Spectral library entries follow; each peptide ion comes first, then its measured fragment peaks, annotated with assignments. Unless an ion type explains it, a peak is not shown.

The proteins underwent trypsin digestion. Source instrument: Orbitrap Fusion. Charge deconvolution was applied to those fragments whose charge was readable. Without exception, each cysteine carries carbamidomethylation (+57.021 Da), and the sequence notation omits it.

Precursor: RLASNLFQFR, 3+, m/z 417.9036
{120.081, 100} [imm(F)] | {158.092, 7} [y1-NH3] | {175.120, 22} [y1] | {305.162, 5} [y2-NH3] | {322.187, 16} [y2] | {341.230, 12} [b3]
{410.250, 5} [b4-H2O] | {428.263, 12} [b4] | {433.222, 10} [y3-NH3] | {450.246, 51} [y3] | {514.312, 12} [a5] | {542.304, 70} [b5]
{597.315, 52} [y4] | {627.391, 15} [a6] | {638.359, 6} [b6-NH3] | {655.387, 14} [b6]
Est. probability: 99%

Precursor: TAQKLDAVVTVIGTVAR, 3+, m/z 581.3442
{101.071, 7} [imm(Q)] | {175.119, 13} [y1] | {446.273, 21} [y4] | {485.272, 9} [QKLD internal] | {503.294, 100} [y5] | {616.377, 86} [y6]
{715.439, 8} [y7] | {728.386, 19} [b7] | {816.492, 47} [y8] | {827.455, 24} [b8]
Est. probability: 99%

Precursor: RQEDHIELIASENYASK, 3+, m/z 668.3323
{110.072, 14} [imm(H)] | {129.102, 11} [y1-H2O] | {130.086, 2} [y1-NH3] | {136.076, 18} [imm(Y)] | {147.113, 7} [y1] | {215.139, 4} [IE-CO internal]
{234.145, 6} [y2] | {243.133, 6} [IE internal] | {244.091, 2} [EN internal] | {305.182, 7} [y3] | {331.122, 3} [SEN internal] | {356.218, 4} [IEL internal]
{414.206, 3} [b3] | {426.200, 2} [y8-H2O^2] | {446.206, 2} [b7-NH3^2] | {468.247, 4} [y4] | {529.237, 18} [b4] | {567.799, 5} [b9^2]
{582.285, 5} [y5] | {603.319, 2} [b10^2] | {638.303, 17} [a5] | {666.295, 98} [b5] | {779.379, 20} [b6] | {798.358, 22} [y7]
{869.401, 40} [y8] | {908.421, 100} [b7] | {982.480, 18} [y9] | {1021.507, 44} [b8] | {1095.564, 10} [y10] | {1224.597, 7} [y11]
Est. probability: 99%